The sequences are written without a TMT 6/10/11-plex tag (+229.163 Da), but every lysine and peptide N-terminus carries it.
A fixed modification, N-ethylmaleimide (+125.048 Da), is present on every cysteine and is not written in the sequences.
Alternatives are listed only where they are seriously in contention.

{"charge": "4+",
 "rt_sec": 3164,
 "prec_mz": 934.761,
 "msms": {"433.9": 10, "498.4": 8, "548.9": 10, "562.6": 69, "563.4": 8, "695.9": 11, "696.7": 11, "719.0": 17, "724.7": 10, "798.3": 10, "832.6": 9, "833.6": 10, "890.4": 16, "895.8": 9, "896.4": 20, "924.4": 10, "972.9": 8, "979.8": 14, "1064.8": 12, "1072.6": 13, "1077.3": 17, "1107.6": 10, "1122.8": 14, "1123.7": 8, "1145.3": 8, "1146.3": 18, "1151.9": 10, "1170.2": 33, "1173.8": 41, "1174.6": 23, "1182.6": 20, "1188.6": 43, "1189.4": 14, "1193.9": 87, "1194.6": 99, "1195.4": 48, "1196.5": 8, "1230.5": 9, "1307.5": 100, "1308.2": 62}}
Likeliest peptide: AAHKQEPGLGFSFELTEQQKEFQATAR 90%
Mods: only the fixed ones; Theoretical neutral mass: 3734.9989 Da; Matched intensity: 32%; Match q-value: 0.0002; Source protein: Medium-chain specific acyl-CoA dehydrogenase, mitochondrial (Acadm, P45952); Species: Mus musculus
Explained peaks: [(433.9, "b4^2+"), (562.6, "b6^2+"), (695.9, "b9^2+"), (724.7, "b10^2+ or b16^3+"), (798.3, "b11^2+"), (833.6, "y12^2+ or y20-18^3+"), (890.4, "y13^2+"), (979.8, "b14^2+"), (1145.3, "y17^2+"), (1173.8, "y18^2+"), (1230.5, "y19^2+"), (1307.5, "y21^2+ or y9")]

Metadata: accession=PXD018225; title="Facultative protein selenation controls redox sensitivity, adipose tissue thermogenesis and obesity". The sample under study is from Mus musculus. Protease used: trypsin. Instrument: LTQ Orbitrap Velos, CID. Fragment tolerance: 0.5 m/z.